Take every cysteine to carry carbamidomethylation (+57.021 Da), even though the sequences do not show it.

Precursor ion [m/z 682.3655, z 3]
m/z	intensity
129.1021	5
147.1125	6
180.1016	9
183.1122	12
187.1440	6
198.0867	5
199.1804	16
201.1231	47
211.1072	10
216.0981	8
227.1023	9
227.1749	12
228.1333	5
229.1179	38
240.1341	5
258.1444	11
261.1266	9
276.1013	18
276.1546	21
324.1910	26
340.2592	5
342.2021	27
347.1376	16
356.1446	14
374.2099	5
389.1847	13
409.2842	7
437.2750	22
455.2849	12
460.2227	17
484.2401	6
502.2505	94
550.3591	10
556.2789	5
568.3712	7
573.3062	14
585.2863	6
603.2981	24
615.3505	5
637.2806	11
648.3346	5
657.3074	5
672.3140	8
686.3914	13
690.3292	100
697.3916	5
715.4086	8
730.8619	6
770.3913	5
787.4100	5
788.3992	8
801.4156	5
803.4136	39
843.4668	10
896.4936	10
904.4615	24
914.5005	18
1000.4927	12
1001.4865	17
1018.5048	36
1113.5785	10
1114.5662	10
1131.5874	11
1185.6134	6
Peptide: EVLLLM[+15.9949]QALNTLSTPEEK (confidence 99%)
Mods: oxidation on M6
Precursor error: -0.8 ppm
Share of listed intensity explained: 86%
Measured neutral mass: 2044.075 Da
Residues whose order the peaks leave open: E1-V2, P15-E16
Interpreted peaks:
129.1021	5	y1-H2O
147.1125	6	y1
180.1016	9	?
183.1122	12	?
187.1440	6	?
198.0867	5	internal NT-H2O
199.1804	16	internal LL-CO
201.1231	47	a2
211.1072	10	b2-H2O
216.0981	8	internal NT
227.1023	9	internal PE
227.1749	12	internal LL
228.1333	5	internal LN
229.1179	38	b2
240.1341	5	?
258.1444	11	y2-H2O
261.1266	9	internal LM[+15.9949]
276.1013	18	internal M[+15.9949]Q
276.1546	21	y2
324.1910	26	b3-H2O
340.2592	5	internal LLL
342.2021	27	b3
347.1376	16	internal M[+15.9949]QA
356.1446	14	internal PEE
374.2099	5	internal LLM[+15.9949]
389.1847	13	internal LM[+15.9949]Q
409.2842	7	?
437.2750	22	b4-H2O
455.2849	12	b4
460.2227	17	internal LM[+15.9949]QA
484.2401	6	y4-H2O
502.2505	94	y4
550.3591	10	b5-H2O
556.2789	5	?
568.3712	7	b5
573.3062	14	?
585.2863	6	y5-H2O
603.2981	24	y5
615.3505	5	?
637.2806	11	?
648.3346	5	?
657.3074	5	?
672.3140	8	y6-H2O
686.3914	13	?
690.3292	100	y6
697.3916	5	b6-H2O
715.4086	8	b6
730.8619	6	?
770.3913	5	?
787.4100	5	?
788.3992	8	?
801.4156	5	?
803.4136	39	y7
843.4668	10	b7
896.4936	10	b8-H2O
904.4615	24	y8
914.5005	18	b8
1000.4927	12	y9-H2O
1001.4865	17	y9-NH3
1018.5048	36	y9
1113.5785	10	y10-H2O
1114.5662	10	y10-NH3
1131.5874	11	y10
1185.6134	6	?

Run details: Biological source: Homo sapiens. The proteins were cleaved with trypsin. Fragmentation by HCD.